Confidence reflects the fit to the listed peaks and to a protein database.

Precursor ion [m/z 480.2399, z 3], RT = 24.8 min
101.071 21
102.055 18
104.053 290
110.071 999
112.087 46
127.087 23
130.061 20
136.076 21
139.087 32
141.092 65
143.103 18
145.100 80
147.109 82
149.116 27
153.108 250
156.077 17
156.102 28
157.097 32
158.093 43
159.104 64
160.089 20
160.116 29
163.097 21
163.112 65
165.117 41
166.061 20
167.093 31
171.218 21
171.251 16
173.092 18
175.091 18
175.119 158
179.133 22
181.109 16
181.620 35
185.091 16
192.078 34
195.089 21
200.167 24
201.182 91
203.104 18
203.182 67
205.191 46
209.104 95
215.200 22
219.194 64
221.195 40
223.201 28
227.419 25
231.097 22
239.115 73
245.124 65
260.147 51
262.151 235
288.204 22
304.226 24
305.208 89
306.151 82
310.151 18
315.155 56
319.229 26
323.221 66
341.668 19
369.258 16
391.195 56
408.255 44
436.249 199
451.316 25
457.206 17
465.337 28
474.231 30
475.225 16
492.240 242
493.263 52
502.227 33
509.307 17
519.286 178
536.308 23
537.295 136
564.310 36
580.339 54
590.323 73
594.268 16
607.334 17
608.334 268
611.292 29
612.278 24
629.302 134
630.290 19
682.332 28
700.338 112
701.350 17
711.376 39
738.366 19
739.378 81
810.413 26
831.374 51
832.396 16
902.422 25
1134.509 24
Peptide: [iTRAQ8plex]-MTAMAHTESR, probability 0.99
Mods: an iTRAQ 8-plex tag on the N-terminus | Formula: C51[13C]7H99N18[15N]O19S2 | Calculated mass: 1437.7011 Da | Explained intensity: 65% | Cleavages seen: 9 of 9 | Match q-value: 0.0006
Peak assignments: 102.06 immonium E, 104.05 immonium M, 110.07 immonium H, 112.09 immonium R-NH3, 158.09 y1-NH3, 173.09 int TA, 175.12 y1, 181.11 int AH-CO, 203.10 int TE-CO, 209.10 int AH, 231.10 int TE, 239.12 int HT, 245.12 y2-NH3, 262.15 y2, 306.15 y5-H2O 2+, 310.15 int AHT, 315.16 y5 2+, 341.67 y6-H2O 2+, 391.20 y3, 408.26 a1, 436.25 b1, 474.23 precursor-H2O 3+, 492.24 y4, 502.23 y9 2+, 509.31 a2, 519.29 b2-H2O, 537.30 b2, 580.34 a3, 590.32 b3-H2O, 608.33 b3, 611.29 y5-H2O, 612.28 y5-NH3, 629.30 y5, 682.33 y6-H2O, 700.34 y6, 739.38 b4, 810.41 b5, 831.37 y7, 902.42 y8

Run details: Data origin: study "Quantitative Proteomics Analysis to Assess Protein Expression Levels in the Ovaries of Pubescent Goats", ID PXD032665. The sample comes from Capra hircus. Conditions of this sample: strain: Anhui white goat; material: ovary; itraq mix: prepubertal and pubertal ovaries. Cleavage enzyme: trypsin. MS used: Q Exactive HF.